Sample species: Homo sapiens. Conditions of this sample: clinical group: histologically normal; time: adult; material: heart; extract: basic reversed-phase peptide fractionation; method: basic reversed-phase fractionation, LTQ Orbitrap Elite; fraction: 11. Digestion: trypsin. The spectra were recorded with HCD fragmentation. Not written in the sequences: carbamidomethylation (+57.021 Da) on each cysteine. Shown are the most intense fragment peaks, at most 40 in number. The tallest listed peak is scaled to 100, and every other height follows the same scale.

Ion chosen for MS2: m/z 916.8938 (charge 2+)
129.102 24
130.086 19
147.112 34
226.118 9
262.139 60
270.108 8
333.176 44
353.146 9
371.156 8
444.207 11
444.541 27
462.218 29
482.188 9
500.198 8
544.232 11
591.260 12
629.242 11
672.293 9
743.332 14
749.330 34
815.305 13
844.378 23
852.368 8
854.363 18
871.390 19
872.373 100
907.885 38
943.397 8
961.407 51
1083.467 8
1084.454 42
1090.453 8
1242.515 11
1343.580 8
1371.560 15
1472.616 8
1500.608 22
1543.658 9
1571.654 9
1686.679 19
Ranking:
  Q(deam)REEQAEPDGTEEADK, probability 0.98
Modifications: deamidation on Q1 | Elemental formula: C72H113N21O35 | Error: +1.2 ppm | Protein's organism: Homo sapiens | Order taken from the database: R2-E4, P8-D9, G10-T11
What each peak is:
129.102 24 y1-H2O
130.086 19 y1-NH3
147.112 34 y1
226.118 9 unassigned
262.139 60 y2
270.108 8 int PDG
333.176 44 y3
353.146 9 unassigned
371.156 8 int PDGT
444.207 11 y4-H2O
444.541 27 unassigned
462.218 29 y4
482.188 9 unassigned
500.198 8 int PDGTE
544.232 11 b4
591.260 12 y5
629.242 11 int PDGTEE
672.293 9 b5
743.332 14 b6
749.330 34 y7
815.305 13 unassigned
844.378 23 a7
852.368 8 y15^2
854.363 18 b7-H2O
871.390 19 unassigned
872.373 100 b7
907.885 38 parent-H2O^2
943.397 8 y9-H2O
961.407 51 y9
1083.467 8 unassigned
1084.454 42 b9
1090.453 8 y10
1242.515 11 b11
1343.580 8 unassigned
1371.560 15 b12
1472.616 8 a13
1500.608 22 b13
1543.658 9 unassigned
1571.654 9 b14
1686.679 19 b15